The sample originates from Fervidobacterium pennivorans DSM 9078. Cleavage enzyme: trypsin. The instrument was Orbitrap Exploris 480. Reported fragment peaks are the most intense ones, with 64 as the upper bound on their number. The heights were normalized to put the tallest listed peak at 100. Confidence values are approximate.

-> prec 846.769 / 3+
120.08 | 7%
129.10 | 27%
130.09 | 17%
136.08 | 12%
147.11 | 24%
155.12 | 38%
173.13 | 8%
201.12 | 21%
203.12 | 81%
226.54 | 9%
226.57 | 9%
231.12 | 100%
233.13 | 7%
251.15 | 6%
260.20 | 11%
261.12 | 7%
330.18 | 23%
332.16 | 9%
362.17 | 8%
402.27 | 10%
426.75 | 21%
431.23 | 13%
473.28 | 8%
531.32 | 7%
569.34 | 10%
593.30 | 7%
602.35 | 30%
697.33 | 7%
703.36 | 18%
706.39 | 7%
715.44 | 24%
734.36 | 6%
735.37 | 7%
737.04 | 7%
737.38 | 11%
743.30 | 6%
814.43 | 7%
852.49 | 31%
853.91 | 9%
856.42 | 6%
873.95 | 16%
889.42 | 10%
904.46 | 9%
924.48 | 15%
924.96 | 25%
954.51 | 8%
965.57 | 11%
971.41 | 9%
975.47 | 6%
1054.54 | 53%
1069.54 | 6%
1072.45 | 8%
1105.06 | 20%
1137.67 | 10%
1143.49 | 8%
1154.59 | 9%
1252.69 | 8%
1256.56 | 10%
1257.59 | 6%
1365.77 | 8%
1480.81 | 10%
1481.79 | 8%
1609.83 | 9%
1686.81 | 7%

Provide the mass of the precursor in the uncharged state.
Subtract 1.00728 from the m/z and multiply the result by 3: 2537.285 Da.

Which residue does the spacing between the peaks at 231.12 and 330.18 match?
The residue mass of valine (V) is 99.07, which matches the gap of 99.06.

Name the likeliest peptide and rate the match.
VMVTPYTHEDLDTAIHIAEAALK
Probability correct: 0.99

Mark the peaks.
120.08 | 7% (?)
129.10 | 27% (y1-H2O)
130.09 | 17% (y1-NH3)
136.08 | 12% (imm(Y))
147.11 | 24% (y1)
155.12 | 38% (?)
173.13 | 8% (VT-CO internal)
201.12 | 21% (VT internal)
203.12 | 81% (a2)
226.54 | 9% (?)
226.57 | 9% (?)
231.12 | 100% (b2)
233.13 | 7% (?)
251.15 | 6% (IH internal)
260.20 | 11% (y2)
261.12 | 7% (PY internal)
330.18 | 23% (b3)
332.16 | 9% (MVT internal)
362.17 | 8% (TPY internal)
402.27 | 10% (y4)
426.75 | 21% (y8^2)
431.23 | 13% (b4)
473.28 | 8% (?)
531.32 | 7% (y5)
569.34 | 10% (y11^2)
593.30 | 7% (?)
602.35 | 30% (y6)
697.33 | 7% (?)
703.36 | 18% (?)
706.39 | 7% (?)
715.44 | 24% (y7)
734.36 | 6% (?)
735.37 | 7% (?)
737.04 | 7% (y20^3)
737.38 | 11% (y20^3 13C)
743.30 | 6% (PYTHED internal)
814.43 | 7% (?)
852.49 | 31% (y8)
853.91 | 9% (?)
856.42 | 6% (?)
873.95 | 16% (y16^2)
889.42 | 10% (?)
904.46 | 9% (?)
924.48 | 15% (y17^2)
924.96 | 25% (?)
954.51 | 8% (?)
965.57 | 11% (y9)
971.41 | 9% (?)
975.47 | 6% (?)
1054.54 | 53% (y19^2)
1069.54 | 6% (?)
1072.45 | 8% (?)
1105.06 | 20% (y20^2)
1137.67 | 10% (y11)
1143.49 | 8% (?)
1154.59 | 9% (y21^2)
1252.69 | 8% (y12)
1256.56 | 10% (?)
1257.59 | 6% (?)
1365.77 | 8% (y13)
1480.81 | 10% (y14)
1481.79 | 8% (?)
1609.83 | 9% (y15)
1686.81 | 7% (b15)